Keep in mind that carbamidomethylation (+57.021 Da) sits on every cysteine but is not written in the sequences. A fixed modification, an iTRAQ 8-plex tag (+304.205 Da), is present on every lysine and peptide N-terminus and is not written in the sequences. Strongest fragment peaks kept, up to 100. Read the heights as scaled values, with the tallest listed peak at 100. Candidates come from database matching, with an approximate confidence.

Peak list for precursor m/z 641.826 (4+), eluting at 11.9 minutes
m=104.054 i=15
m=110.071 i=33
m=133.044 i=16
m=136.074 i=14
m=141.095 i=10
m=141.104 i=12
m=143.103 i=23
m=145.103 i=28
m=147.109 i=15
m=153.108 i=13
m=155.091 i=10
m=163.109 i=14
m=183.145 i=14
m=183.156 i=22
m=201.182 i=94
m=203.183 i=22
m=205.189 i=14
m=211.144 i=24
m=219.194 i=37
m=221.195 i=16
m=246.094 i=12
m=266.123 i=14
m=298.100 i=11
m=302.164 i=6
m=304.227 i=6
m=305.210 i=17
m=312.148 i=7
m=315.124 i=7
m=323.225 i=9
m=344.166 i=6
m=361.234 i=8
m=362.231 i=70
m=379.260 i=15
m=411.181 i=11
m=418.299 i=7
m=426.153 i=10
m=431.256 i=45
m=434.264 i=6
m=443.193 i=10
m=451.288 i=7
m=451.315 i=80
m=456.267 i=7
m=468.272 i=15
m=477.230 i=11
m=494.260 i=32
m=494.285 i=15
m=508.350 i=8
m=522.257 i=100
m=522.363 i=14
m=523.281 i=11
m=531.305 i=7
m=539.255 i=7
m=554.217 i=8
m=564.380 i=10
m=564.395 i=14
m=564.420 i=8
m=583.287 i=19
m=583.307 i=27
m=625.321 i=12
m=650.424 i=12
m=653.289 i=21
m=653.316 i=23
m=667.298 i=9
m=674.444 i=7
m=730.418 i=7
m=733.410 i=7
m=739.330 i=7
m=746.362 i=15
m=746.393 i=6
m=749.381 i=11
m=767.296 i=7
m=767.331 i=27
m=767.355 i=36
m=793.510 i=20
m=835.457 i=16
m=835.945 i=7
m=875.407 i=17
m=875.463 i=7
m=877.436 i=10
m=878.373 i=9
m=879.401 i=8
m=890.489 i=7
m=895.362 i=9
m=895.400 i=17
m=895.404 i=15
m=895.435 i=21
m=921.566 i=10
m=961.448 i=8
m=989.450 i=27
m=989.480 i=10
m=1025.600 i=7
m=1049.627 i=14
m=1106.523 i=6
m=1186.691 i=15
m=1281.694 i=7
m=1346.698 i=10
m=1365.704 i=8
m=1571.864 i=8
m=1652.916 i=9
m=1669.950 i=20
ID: GCMNQPILCHQQTQIK
How sure: 0.99
Share of listed intensity explained: 39%
Backbone bonds with an ion: 13 of 15
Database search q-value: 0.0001
Neutral mass: 2563.275 Da
Labelled peaks: 522.257 -> b2, 451.315 -> y1, 362.231 -> b1, 767.355 -> b4, 110.071 -> H immonium, 494.260 -> a2, 653.316 -> b3, 793.510 -> y4, 1669.950 -> y11, 305.210 -> tag ion, 133.044 -> C(cam) immonium, 835.457 -> y11++, 895.404 -> b5, 1186.691 -> y7, 104.054 -> M immonium, 564.395 -> y2, 1049.627 -> y6, 625.321 -> a3, 749.381 -> int. PILCHQ, 411.181 -> int. LCH, 1346.698 -> y8, 426.153 -> int. CHQ, 921.566 -> y5, 1652.916 -> y11-NH3, 878.373 -> b5-NH3, 554.217 -> int. CHQQ, 730.418 -> y9++, 890.489 -> y12-H2O++

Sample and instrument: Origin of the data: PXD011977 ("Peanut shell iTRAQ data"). Source species: Arachis hypogaea. Proteins were cut into peptides with trypsin. The mass spectrometer used for acquisition was TripleTOF 5600.